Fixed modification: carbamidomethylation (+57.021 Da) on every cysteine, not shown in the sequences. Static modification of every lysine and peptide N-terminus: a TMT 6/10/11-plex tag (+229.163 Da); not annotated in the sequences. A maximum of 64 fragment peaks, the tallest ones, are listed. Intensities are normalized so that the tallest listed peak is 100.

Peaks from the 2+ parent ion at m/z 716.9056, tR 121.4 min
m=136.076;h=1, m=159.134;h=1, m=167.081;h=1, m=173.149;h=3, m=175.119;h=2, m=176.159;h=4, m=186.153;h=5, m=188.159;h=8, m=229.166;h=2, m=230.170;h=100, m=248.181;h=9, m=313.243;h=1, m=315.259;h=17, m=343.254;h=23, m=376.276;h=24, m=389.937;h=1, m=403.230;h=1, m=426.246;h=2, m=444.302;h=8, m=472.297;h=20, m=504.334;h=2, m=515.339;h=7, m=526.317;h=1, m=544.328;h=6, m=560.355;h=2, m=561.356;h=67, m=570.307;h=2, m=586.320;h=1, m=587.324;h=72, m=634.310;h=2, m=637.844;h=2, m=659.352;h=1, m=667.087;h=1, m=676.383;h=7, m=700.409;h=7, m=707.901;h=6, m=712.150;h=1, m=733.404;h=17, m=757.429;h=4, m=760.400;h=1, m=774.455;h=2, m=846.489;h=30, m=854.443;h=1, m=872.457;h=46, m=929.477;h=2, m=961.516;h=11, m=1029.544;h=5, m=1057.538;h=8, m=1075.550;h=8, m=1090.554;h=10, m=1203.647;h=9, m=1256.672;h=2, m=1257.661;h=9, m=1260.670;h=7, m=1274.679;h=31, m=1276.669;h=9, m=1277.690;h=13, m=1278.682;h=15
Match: LEDLGDGQK
Match probability: 99%
Molecular formula: C56[13C]8H107N13[15N]2O21
Matched intensity: 75%
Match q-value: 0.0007
Source protein: Plastin-3 (PLS3, P13797)
Residues: 510-518
Species: Homo sapiens
Precursor neutral mass: 1431.797 Da
Peptide ends: one end was not made by the enzyme
Order taken from the database: none
Fragment annotation:
ion	m/z
y1+	376.276
y2+	504.334
y3+	561.356
y4+	676.383
y5+	733.404
y6+	846.489
y7+	961.516
y8+	1090.554
b1+	343.254
b2+	472.297
b3+	587.324
b4+	700.409
b5+	757.429
b6+	872.457
b7+	929.477
b8+	1057.538
y3-NH3+	544.328
y4-NH3+	659.352
b6-H2O+	854.443
a1+	315.259
a2+	444.302
a8+	1029.544
p-H2O++	707.901
tag ion	230.170

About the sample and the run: Organism: Homo sapiens. Conditions of this sample: material: lung tissue; clinical group: never-smoker lung adenocarcinoma without EGFR or ALK alteration; extract: tryptic peptides, high-pH reversed-phase fraction, global proteome; fraction: 5. Proteins were digested with trypsin. Fragment spectra were generated by HCD and measured on Q Exactive.